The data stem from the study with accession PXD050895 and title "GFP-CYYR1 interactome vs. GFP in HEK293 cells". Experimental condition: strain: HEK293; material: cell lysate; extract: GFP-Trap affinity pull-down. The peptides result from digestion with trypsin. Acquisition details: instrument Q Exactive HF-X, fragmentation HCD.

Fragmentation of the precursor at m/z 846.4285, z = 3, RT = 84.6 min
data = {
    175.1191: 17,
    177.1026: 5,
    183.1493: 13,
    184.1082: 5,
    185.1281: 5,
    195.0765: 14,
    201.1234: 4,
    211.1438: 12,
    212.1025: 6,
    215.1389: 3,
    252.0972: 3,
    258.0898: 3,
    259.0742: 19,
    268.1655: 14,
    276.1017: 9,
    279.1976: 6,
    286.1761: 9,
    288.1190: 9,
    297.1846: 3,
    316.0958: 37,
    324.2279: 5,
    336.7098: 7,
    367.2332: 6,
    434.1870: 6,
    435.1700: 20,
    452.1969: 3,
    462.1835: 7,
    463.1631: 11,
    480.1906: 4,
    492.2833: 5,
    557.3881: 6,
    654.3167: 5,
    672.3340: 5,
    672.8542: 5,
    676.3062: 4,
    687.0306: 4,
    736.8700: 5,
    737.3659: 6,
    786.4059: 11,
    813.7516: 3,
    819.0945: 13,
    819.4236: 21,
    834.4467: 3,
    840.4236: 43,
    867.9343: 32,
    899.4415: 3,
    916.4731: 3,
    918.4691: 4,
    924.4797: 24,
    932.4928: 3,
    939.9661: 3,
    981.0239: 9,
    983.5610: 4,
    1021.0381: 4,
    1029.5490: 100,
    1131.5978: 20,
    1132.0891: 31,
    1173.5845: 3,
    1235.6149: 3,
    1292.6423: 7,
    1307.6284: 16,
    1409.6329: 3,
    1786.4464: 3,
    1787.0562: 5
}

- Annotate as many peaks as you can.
  1029.5490  y17++
840.4236  prec-H2O+++
316.0958  b3-NH3+
867.9343  y14++
924.4797  y15++
1131.5978  y19++
259.0742  b2-NH3+
175.1191  y1+
183.1493  internal PL-CO
211.1438  internal PL
463.1631  b4-NH3+
786.4059  y13++
981.0239  y16++
276.1017  b2+
462.1835  b4-H2O+
336.7098  y5++
279.1976  y4++
557.3881  y4+
212.1025  b2-CH4SO+
737.3659  y12++ 13C
324.2279  internal PLI
736.8700  y12++
480.1906  b4+
1021.0381  y17-NH3++
452.1969  a4+
258.0898  b2-H2O+

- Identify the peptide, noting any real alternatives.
  QM(ox)GFPLIYVEAEQVEDDRLLR
Conf.: near certain
Runners-up: none close

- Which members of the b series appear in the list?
  b2 and b4.

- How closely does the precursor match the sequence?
  That is an error of +0.2 ppm, since the calculated m/z is 846.4283.